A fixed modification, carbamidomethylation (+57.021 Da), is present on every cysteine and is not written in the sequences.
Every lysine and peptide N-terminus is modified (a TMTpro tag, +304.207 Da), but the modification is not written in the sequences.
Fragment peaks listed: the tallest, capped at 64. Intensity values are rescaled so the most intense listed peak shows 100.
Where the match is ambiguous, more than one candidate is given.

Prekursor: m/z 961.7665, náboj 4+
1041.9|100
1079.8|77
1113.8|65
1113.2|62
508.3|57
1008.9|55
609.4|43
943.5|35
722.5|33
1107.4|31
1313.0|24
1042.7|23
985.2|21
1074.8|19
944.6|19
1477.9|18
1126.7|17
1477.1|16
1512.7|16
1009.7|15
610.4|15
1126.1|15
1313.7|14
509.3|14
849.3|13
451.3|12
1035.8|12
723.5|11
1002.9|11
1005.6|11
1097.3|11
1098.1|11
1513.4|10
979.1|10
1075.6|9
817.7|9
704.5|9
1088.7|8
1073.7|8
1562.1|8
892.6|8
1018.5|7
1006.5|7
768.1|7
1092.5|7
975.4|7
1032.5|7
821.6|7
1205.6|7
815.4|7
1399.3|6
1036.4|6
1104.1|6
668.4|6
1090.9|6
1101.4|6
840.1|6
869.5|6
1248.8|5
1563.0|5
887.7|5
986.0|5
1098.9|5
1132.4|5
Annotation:
- y(1) +K, 451.3
- y(2) +G, 508.3
- y(3) +T, 609.4
- y(4) +L, 722.5
- y(5) +V, 821.6
- y(6) +A, 892.6
- y(14)++, 849.3
- b(3) +SIY, 668.4
- b(4) +F, 815.4
- b(5) +Q, 943.5
- b(11)++, 817.7
- b(16)++, 1074.8
- b(20)++, 1313.0
- b(24)++, 1477.1
- b(25)++ +A, 1512.7
- b(26)++ +V, 1562.1
- y(4)-H2O, 704.5
- y(9)-NH3, 1088.7
- y(19)-H2O++, 1097.3
- y(2) 13C, 509.3
- y(3) 13C, 610.4
- y(4) 13C, 723.5
- b(5) 13C, 944.6
Peptide call: SIYFQPPSFYVSAQDLPHIEN[Deamidated]GGVAVLTGK
Estimated confidence: long shot
Also possible: SIYFQPPSFYVSAQ[Deamidated]DLPHIENGGVAVLTGK - long shot; SIYFQ[Deamidated]PPSFYVSAQDLPHIENGGVAVLTGK - long shot
The site of the modification is ambiguous.
Neutral mass: 3843.037 Da

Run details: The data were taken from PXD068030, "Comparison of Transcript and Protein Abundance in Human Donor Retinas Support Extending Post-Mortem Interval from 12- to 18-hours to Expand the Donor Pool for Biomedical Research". The biological source of the sample is Homo sapiens. Recorded for this sample: material: retina (macular punch inferior to fovea); mixed in multiplex: post-mortem interval 12 h and 18 h, 7 donors; fraction: high pH fraction 32% acetonitrile. Protease for the digest: trypsin. Instrument and fragmentation method: Orbitrap Eclipse, CID. Fragments were measured at unit resolution, so match them within 0.5 m/z.